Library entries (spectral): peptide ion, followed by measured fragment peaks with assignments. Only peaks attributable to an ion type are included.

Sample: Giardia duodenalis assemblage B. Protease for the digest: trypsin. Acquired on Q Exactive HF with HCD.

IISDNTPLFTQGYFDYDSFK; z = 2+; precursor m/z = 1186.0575
183.149 16 int(PL-CO)
199.180 46 a2
201.123 7 int(IS)
211.143 16 int(PL)
216.099 13 int(NT)
227.175 29 b2
294.182 13 y2
317.109 15 int(SDN)
331.125 8 int(DNT)
358.213 10 int(PLF)
381.213 24 y3
418.156 34 int(SDNT)
429.233 8 b4
430.192 8 int(ISDN)
496.244 20 y4
587.318 10 int(PLFTQ)
626.316 16 b6-H2O
627.304 13 b6-NH3
644.328 19 b6
659.302 32 y5
741.382 7 b7
774.327 22 y6
864.400 11 y14^2
921.401 31 y7
1084.458 13 y8
1141.483 58 y9
1252.517 25 y10-NH3
1269.537 15 y10
1370.571 63 y11
1517.656 42 y12
1630.712 9 y13
1727.794 100 y14
Certainty: 99%

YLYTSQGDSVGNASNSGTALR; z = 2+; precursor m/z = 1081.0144
175.119 19 y1
216.098 4 int(SQ)
237.124 7 int(YT-CO)
247.110 4 int(YT-H2O)
249.160 36 a2
265.117 15 int(YT)
277.154 44 b2
288.204 7 y2
301.117 5 int(QGD)
359.240 10 y3
360.193 3 int(LYT-H2O)
378.205 5 int(LYT)
388.148 5 int(SQGD)
440.219 12 b3
460.292 5 y4
517.309 11 y5
523.256 3 b4-H2O
541.264 11 b4
604.344 15 y6
610.290 6 b5-H2O
694.326 4 y15-H2O^2
718.386 11 y7
756.352 4 b6
767.367 4 y16^2
805.418 27 y8
876.457 20 y9
928.414 3 b8
934.437 6 y19-NH3^2
942.938 4 y19^2
990.495 17 y10
997.432 3 b9-H2O
1030.495 8 y11-NH3
1031.491 9 y11-NH3+i
1047.517 100 y11
1072.497 3 precursor-NH3^2
1146.586 20 y12
1233.616 40 y13
1348.638 16 y14
1388.642 6 y15-NH3
1405.663 64 y15
1516.707 10 y16-NH3
1533.725 18 y16
1603.741 5 y17-NH3
1620.757 29 y17
1721.815 17 y18
1884.863 5 y19
Certainty: 99%

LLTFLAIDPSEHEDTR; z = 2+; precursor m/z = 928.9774
175.119 3 y1
185.129 4 int(LA)
199.180 9 a2
221.129 5 int(TF-CO)
227.175 13 b2
249.124 8 int(TF)
261.159 5 int(FL)
276.167 32 y2
310.212 13 b3-H2O
328.222 12 b3
332.197 4 int(FLA)
344.197 8 int(LTF-H2O)
362.207 14 int(LTF)
391.195 3 y3
433.243 9 int(TFLA)
447.297 5 a4
457.280 10 b4-H2O
475.291 10 b4
485.713 4 y8^2
520.238 3 y4
570.365 4 b5-H2O
588.375 3 b5
631.416 2 a6
635.293 3 y11^2
641.401 9 b6-H2O
657.294 7 y5
659.413 7 b6
695.257 3 int(PSEHED)
873.377 3 y7
952.409 3 y8-H2O
970.421 100 y8
1085.447 30 y9
1198.531 24 y10
1269.570 34 y11
1382.651 10 y12
1529.718 4 y13
Certainty: 99%